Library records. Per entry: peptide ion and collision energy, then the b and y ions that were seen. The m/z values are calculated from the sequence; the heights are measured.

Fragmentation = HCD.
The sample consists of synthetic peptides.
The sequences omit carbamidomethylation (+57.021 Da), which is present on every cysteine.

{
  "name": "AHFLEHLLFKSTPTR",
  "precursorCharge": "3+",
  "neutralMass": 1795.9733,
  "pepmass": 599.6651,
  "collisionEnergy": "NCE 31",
  "ms2": [[175.119, 15, "y1+"], [187.113, 1, "y3++"], [209.103, 100, "b2+"], [276.167, 6, "y2+"], [345.201, 5, "y6++"], [356.172, 20, "b3+"], [368.182, 27, "b6++"], [373.219, 7, "y3+"], [418.735, 6, "y7++"], [424.724, 24, "b7++"], [469.256, 4, "b4+"], [474.267, 8, "y4+"], [475.277, 9, "y8++"], [481.266, 12, "b8++"], [531.819, 7, "y9++"], [554.801, 4, "b9++"], [561.299, 49, "y5+"], [598.298, 11, "b5+"], [618.848, 2, "b10++"], [662.364, 2, "b11++"], [664.870, 17, "y11++"], [689.394, 27, "y6+"], [721.412, 26, "y12++"], [735.357, 14, "b6+"], [794.946, 81, "y13++"], [836.462, 39, "y7+"], [848.441, 6, "b7+"], [863.475, 2, "y14++"], [949.547, 24, "y8+"], [961.525, 3, "b8+"], [1062.631, 8, "y9+"], [1108.594, 2, "b9+"], [1199.690, 2, "y10+"]]
}

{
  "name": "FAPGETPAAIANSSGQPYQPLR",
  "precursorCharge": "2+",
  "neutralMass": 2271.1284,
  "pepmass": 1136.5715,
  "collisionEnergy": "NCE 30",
  "ms2": [[175.119, 12, "y1+"], [385.256, 62, "y3+"], [502.230, 6, "b5+"], [513.314, 15, "y4+"], [603.277, 19, "b6+"], [773.430, 89, "y6+"], [835.436, 22, "y16++"], [842.404, 6, "b9+"], [885.960, 4, "y17++"], [901.489, 4, "y7+"], [955.488, 5, "b10+"], [958.510, 18, "y8+"], [1027.519, 100, "y20++"], [1045.542, 21, "y9+"], [1132.575, 20, "y10+"], [1246.617, 41, "y11+"], [1317.655, 84, "y12+"], [1430.739, 42, "y13+"], [1501.776, 23, "y14+"], [1572.813, 9, "y15+"], [1669.866, 92, "y16+"], [1770.913, 9, "y17+"]]
}

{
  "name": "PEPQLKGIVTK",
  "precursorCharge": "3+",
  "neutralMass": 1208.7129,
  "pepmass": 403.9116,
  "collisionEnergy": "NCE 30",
  "ms2": [[147.113, 32, "y1+"], [227.103, 54, "b2+"], [248.160, 43, "y2+"], [323.218, 4, "y6++"], [324.155, 1, "b3+"], [347.229, 17, "y3+"], [375.711, 2, "b7++"], [443.790, 8, "y8++"], [452.214, 19, "b4+"], [460.313, 1, "y4+"], [492.316, 100, "y9++"], [517.334, 46, "y5+"], [556.837, 6, "y10++"], [565.298, 8, "b5+"], [645.429, 22, "y6+"], [693.393, 2, "b6+"], [750.414, 2, "b7+"], [758.513, 28, "y7+"], [863.499, 2, "b8+"], [886.572, 9, "y8+"]]
}

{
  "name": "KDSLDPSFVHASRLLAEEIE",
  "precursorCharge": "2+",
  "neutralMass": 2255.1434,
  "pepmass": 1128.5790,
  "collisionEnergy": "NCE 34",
  "ms2": [[148.060, 11, "y1+"], [244.129, 46, "b2+"], [261.145, 11, "y2+"], [331.161, 17, "b3+"], [444.245, 15, "b4+"], [559.272, 100, "b5+"], [599.299, 4, "b11++"], [656.325, 3, "b6+"], [703.351, 2, "y6+"], [720.865, 4, "b13++"], [743.357, 5, "b7+"], [833.949, 5, "b15++"], [849.446, 4, "y15++"], [869.468, 4, "b16++"], [890.425, 8, "b8+"], [933.989, 4, "b17++"], [972.536, 4, "y8+"], [989.494, 8, "b9+"], [998.510, 10, "b18++"], [1059.568, 17, "y9+"], [1126.553, 5, "b10+"], [1130.605, 28, "y10+"]]
}

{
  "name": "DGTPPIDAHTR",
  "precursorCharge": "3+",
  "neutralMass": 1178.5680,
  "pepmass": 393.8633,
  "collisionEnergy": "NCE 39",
  "ms2": [[173.056, 17, "b2+"], [175.119, 28, "y1+"], [207.116, 16, "y3++"], [242.635, 8, "y4++"], [274.103, 6, "b3+"], [276.167, 26, "y2+"], [300.148, 3, "y5++"], [356.690, 6, "y6++"], [405.217, 15, "y7++"], [413.226, 20, "y3+"], [453.743, 3, "y8++"], [484.263, 76, "y4+"], [599.290, 100, "y5+"], [712.374, 48, "y6+"], [809.426, 43, "y7+"]]
}

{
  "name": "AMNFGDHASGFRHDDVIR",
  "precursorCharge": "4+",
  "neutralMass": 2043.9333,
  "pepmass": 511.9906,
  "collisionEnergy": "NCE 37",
  "ms2": [[175.119, 44, "y1+"], [203.085, 14, "b2+"], [288.203, 5, "y2+"], [317.128, 5, "b3+"], [377.696, 7, "y6++"], [387.271, 48, "y3+"], [470.573, 39, "y12+++"], [502.298, 34, "y4+"], [508.915, 8, "y13+++"], [527.922, 22, "y14+++"], [529.281, 3, "y8++"], [557.791, 18, "y9++"], [576.945, 47, "y15+++"], [601.307, 78, "y10++"], [614.959, 8, "y16+++"], [617.325, 13, "y5+"], [636.826, 100, "y11++"], [705.355, 90, "y12++"], [754.384, 21, "y6+"], [762.869, 19, "y13++"], [791.379, 73, "y14++"], [864.914, 16, "y15++"], [921.935, 6, "y16++"]]
}

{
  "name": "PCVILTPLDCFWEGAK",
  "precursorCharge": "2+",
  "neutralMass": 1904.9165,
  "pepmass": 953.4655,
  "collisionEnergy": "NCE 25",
  "ms2": [[258.091, 32, "b2+"], [275.171, 5, "y3+"], [357.159, 60, "b3+"], [404.214, 3, "y4+"], [470.243, 55, "b4+"], [583.327, 37, "b5+"], [590.293, 4, "y5+"], [611.782, 1, "y10++"], [662.306, 1, "y11++"], [684.375, 38, "b6+"], [737.362, 1, "y6+"], [897.392, 7, "y7+"], [904.939, 1, "y15++"], [1009.539, 2, "b9+"], [1012.419, 3, "y8+"], [1125.503, 1, "y9+"], [1222.556, 100, "y10+"], [1323.604, 56, "y11+"], [1436.688, 37, "y12+"], [1549.772, 21, "y13+"], [1648.840, 11, "y14+"]]
}

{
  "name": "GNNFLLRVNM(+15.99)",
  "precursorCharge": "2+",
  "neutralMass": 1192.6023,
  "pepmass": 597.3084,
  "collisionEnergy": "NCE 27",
  "ms2": [[166.053, 37, "y1+"], [172.072, 24, "b2+"], [280.096, 35, "y2+"], [286.115, 28, "b3+"], [379.165, 11, "y3+"], [381.221, 1, "y6++"], [433.183, 22, "b4+"], [454.755, 2, "y7++"], [511.776, 4, "y8++"], [535.266, 59, "y4+"], [546.267, 9, "b5+"], [568.798, 1, "y9++"], [648.350, 99, "y5+"], [659.351, 4, "b6+"], [761.434, 100, "y6+"], [815.452, 17, "b7+"], [908.502, 32, "y7+"], [914.521, 22, "b8+"], [1022.545, 12, "y8+"], [1028.564, 12, "b9+"]]
}

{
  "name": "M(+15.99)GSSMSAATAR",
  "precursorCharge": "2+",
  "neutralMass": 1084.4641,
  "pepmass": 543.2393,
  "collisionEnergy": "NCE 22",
  "ms2": [[205.064, 81, "b2+"], [292.096, 35, "b3+"], [347.204, 24, "y3+"], [418.241, 22, "y4+"], [489.278, 44, "y5+"], [576.310, 79, "y6+"], [707.350, 44, "y7+"], [794.383, 100, "y8+"], [881.415, 31, "y9+"], [938.436, 16, "y10+"]]
}

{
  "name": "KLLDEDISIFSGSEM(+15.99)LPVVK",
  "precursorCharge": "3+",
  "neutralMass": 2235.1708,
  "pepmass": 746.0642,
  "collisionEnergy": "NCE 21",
  "ms2": [[147.113, 54, "y1+"], [173.128, 1, "y3++"], [242.186, 1, "b2+"], [246.181, 20, "y2+"], [345.250, 4, "y3+"], [351.715, 1, "y6++"], [355.270, 3, "b3+"], [414.229, 1, "b7++"], [416.236, 5, "y7++"], [442.302, 100, "y4+"], [457.745, 10, "b8++"], [459.752, 13, "y8++"], [470.297, 2, "b4+"], [488.263, 17, "y9++"], [514.287, 12, "b9++"], [531.779, 40, "y10++"], [555.386, 17, "y5+"], [587.821, 26, "b10++"], [599.340, 3, "b5+"], [605.313, 51, "y11++"], [631.337, 25, "b11++"], [659.848, 3, "b12++"], [661.855, 5, "y12++"], [702.422, 21, "y6+"], [705.371, 3, "y13++"], [714.367, 4, "b6+"], [767.885, 5, "b14++"], [827.451, 13, "b7+"], [831.464, 18, "y7+"], [841.403, 19, "b15++"], [883.948, 4, "y16++"], [897.945, 12, "b16++"], [914.483, 27, "b8+"], [918.496, 20, "y8+"], [946.471, 2, "b17++"], [975.518, 45, "y9+"], [996.006, 7, "b18++"], [998.003, 1, "y18++"], [1027.567, 60, "b9+"], [1045.540, 13, "b19++"], [1054.545, 1, "y19++"], [1062.550, 42, "y10+"], [1174.635, 17, "b10+"], [1209.618, 18, "y11+"], [1261.667, 6, "b11+"], [1318.689, 3, "b12+"], [1322.702, 1, "y12+"], [1405.721, 1, "b13+"], [1794.883, 1, "b16+"]]
}

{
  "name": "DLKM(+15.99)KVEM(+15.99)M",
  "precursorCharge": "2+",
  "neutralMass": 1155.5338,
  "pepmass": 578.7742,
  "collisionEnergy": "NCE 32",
  "ms2": [[150.058, 47, "y1+"], [229.118, 22, "b2+"], [297.094, 76, "y2+"], [357.213, 19, "b3+"], [464.719, 100, "y7++"], [504.249, 48, "b4+"], [521.261, 67, "y8++"], [632.344, 27, "b5+"], [653.300, 31, "y5+"], [731.412, 28, "b6+"], [860.455, 29, "b7+"], [928.430, 47, "y7+"]]
}

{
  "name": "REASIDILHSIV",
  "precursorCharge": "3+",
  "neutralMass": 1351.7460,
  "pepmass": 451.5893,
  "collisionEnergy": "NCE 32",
  "ms2": [[118.086, 44, "y1+"], [444.220, 100, "b4+"], [455.261, 14, "y4+"], [518.283, 21, "b9++"], [557.304, 30, "b5+"], [561.799, 25, "b10++"], [672.331, 58, "b6+"], [785.415, 22, "b7+"], [898.499, 62, "b8+"]]
}

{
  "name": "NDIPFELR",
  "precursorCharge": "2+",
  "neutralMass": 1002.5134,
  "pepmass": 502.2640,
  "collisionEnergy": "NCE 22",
  "ms2": [[175.119, 1, "y1+"], [230.077, 26, "b2+"], [288.203, 1, "y2+"], [331.187, 9, "y5++"], [343.161, 39, "b3+"], [387.729, 4, "y6++"], [417.246, 1, "y3+"], [440.214, 1, "b4+"], [564.314, 2, "y4+"], [661.367, 100, "y5+"], [716.325, 1, "b6+"], [774.451, 7, "y6+"], [889.478, 1, "y7+"]]
}

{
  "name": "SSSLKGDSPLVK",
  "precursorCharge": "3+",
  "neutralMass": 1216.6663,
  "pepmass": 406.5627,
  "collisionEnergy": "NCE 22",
  "ms2": [[147.113, 5, "y1+"], [175.071, 22, "b2+"], [228.663, 5, "y4++"], [246.181, 3, "y2+"], [252.145, 1, "b5++"], [262.103, 1, "b3+"], [272.179, 1, "y5++"], [280.656, 1, "b6++"], [338.169, 1, "b7++"], [358.203, 1, "y7++"], [359.265, 2, "y3+"], [381.685, 1, "b8++"], [422.250, 14, "y8++"], [430.211, 1, "b9++"], [456.318, 5, "y4+"], [478.792, 7, "y9++"], [486.753, 1, "b10++"], [503.282, 1, "b5+"], [522.308, 100, "y10++"], [543.350, 3, "y5+"], [560.304, 1, "b6+"], [565.824, 38, "y11++"], [658.377, 1, "y6+"], [675.331, 1, "b7+"], [715.398, 8, "y7+"], [762.363, 1, "b8+"], [843.493, 2, "y8+"], [972.500, 1, "b10+"]]
}